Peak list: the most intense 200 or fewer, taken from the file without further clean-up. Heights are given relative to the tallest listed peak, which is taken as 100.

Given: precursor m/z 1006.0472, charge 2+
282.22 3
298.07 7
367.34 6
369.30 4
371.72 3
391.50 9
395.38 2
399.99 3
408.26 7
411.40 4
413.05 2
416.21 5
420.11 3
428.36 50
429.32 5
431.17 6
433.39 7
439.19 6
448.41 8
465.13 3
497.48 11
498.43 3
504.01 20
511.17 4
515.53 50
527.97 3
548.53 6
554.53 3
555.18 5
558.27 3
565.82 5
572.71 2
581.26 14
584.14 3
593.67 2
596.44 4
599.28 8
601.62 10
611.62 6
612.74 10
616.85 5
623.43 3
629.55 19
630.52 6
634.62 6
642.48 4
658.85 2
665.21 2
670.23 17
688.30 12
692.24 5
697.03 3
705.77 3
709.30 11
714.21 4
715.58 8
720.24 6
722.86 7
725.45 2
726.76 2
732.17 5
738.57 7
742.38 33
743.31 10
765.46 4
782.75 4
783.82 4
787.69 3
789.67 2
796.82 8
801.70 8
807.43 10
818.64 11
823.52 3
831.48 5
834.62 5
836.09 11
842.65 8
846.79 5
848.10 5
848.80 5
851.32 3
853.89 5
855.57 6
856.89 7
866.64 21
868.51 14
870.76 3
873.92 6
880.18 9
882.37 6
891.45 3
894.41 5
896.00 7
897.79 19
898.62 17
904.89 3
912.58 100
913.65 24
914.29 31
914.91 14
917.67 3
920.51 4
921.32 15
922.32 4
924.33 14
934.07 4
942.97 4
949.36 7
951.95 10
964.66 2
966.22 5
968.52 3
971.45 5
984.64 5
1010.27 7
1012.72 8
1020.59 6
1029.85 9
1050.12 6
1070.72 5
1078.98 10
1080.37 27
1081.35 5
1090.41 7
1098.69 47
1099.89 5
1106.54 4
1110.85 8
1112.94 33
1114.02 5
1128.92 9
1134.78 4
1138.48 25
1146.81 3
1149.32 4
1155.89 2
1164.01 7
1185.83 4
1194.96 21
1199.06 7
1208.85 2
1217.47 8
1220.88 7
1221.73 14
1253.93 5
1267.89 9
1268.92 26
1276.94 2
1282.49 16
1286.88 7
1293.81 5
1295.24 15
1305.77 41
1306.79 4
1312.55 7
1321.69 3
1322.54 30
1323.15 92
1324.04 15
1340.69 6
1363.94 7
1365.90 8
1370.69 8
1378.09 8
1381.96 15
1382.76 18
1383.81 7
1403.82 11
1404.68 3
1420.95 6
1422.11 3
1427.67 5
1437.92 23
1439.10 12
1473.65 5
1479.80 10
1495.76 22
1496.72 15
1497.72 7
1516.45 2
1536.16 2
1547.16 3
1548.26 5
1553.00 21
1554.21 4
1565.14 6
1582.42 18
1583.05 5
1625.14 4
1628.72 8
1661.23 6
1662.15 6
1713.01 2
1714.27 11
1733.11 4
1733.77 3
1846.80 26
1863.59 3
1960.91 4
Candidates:
1. ALLC[Carbamidomethyl]DDPLLSGLLNSPALK via the M+1 peak (high)
Calculated monoisotopic mass: 2009.0867 Da | Intensity explained: 36% | Cleavages seen: 11 of 18 | Protein's organism: Bos taurus | Measured neutral mass: 2010.080 Da (M+1 peak)
Matched peaks: 912.58 [y9+], 1323.15 [y13+], 428.36 [y4+], 515.53 [y5+], 1098.69 [b10+], 1112.94 [y11+], 742.38 [y7+], 1268.92 [b12+], 913.65 [y9+ isotope], 1437.92 [y14+], 1495.76 [b14+], 1553.00 [y15+], 629.55 [y6+], 670.23 [b6-H2O+], 1381.96 [b13+], 1496.72 [b14+ isotope], 1324.04 [y13+ isotope], 1439.10 [y14+ isotope], 688.30 [b6+], 497.48 [y5-H2O+], 743.31 [y7+ isotope], 1420.95 [y14-NH3+], 630.52 [y6+ isotope], 855.57 [y8+], 1583.05 [b15+], 1114.02 [y11+ isotope], 429.32 [y4+ isotope], 1099.89 [b10+ isotope], 411.40 [y4-NH3+], 1422.11 [y14-NH3+ isotope], 1208.85 [y12-NH3+], 1713.01 [y16+]

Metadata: Species: Bos taurus. The sample: material: brain cortex; health: healthy; treatment: adult (7-12 years). The proteins had been digested by trypsin. Peptides were fragmented with CID and the spectra were recorded on LTQ Orbitrap. MS2 resolution: low (0.5 m/z tolerance).